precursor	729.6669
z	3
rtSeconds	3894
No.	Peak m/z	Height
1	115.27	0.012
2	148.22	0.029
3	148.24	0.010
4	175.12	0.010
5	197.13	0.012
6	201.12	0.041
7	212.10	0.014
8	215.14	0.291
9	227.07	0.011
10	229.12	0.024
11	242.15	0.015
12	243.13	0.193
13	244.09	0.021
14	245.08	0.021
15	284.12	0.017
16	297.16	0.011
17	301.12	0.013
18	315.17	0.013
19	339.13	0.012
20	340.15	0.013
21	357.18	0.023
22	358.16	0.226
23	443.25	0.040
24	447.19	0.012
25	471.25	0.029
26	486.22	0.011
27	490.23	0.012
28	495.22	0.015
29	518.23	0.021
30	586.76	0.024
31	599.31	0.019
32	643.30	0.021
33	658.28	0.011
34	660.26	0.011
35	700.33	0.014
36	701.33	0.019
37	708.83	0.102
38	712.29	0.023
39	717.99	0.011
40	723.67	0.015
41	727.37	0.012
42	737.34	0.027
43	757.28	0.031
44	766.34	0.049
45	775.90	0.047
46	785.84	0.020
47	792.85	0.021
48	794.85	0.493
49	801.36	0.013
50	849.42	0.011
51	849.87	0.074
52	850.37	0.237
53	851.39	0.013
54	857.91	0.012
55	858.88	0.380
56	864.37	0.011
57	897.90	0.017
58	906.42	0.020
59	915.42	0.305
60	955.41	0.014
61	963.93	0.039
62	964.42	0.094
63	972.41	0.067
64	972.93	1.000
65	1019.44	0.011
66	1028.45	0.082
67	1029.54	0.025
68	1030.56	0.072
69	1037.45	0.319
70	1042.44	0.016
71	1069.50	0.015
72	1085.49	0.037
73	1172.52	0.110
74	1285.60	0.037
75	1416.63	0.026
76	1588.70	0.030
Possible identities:
1. LEDLQGDM[Oxidation]LSLCKDQFGCR: 99%
Mass error: -0.8 ppm
Matched intensity: 82%
Precursor neutral mass: 2185.979 Da
Fragment matches: 175.12 -> y1, 201.12 -> internal LS, 215.14 -> a2, 227.07 -> internal ED-H2O, 229.12 -> internal DL, 242.15 -> internal LQ, 243.13 -> b2, 244.09 -> internal DQ, 245.08 -> internal ED, 301.12 -> internal QGD, 340.15 -> b3-H2O, 357.18 -> internal DLQ, 358.16 -> b3, 443.25 -> a4, 471.25 -> b4, 486.22 -> internal EDLQ, 599.31 -> b5, 708.83 -> y12++, 723.67 -> p-H2O+++, 766.34 -> y13++, 785.84 -> y14-H2O++, 794.85 -> y14++, 849.87 -> y15-H2O++, 850.37 -> y15-NH3++, 858.88 -> y15++, 906.42 -> y16-H2O++, 915.42 -> y16++, 963.93 -> y17-H2O++, 964.42 -> y17-NH3++, 972.93 -> y17++, 1028.45 -> y18-H2O++, 1037.45 -> y18++, 1069.50 -> y9, 1416.63 -> y12, 1588.70 -> y14

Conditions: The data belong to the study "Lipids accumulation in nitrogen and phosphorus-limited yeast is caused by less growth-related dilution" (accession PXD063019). The study's record names Yarrowia lipolytica and Rhodotorula toruloides. The study tests whether lipid accumulation in nitrogen- or phosphorus-limited oleaginous yeasts comes from higher lipid biosynthetic flux or from less dilution by growth, using 13C-glucose tracing and quantitative proteomics in Rhodotorula toruloides and Yarrowia lipolytica. These runs are label-free, absolute-quantification proteomics of R. toruloides lysate spiked with the UPS2 standard and fractionated by reverse-phase HPLC. Recorded for this sample: strain: IFO0880; material: cells; method: label-free data-dependent acquisition, Orbitrap Fusion Lumos. The protease here was trypsin. These are HCD spectra.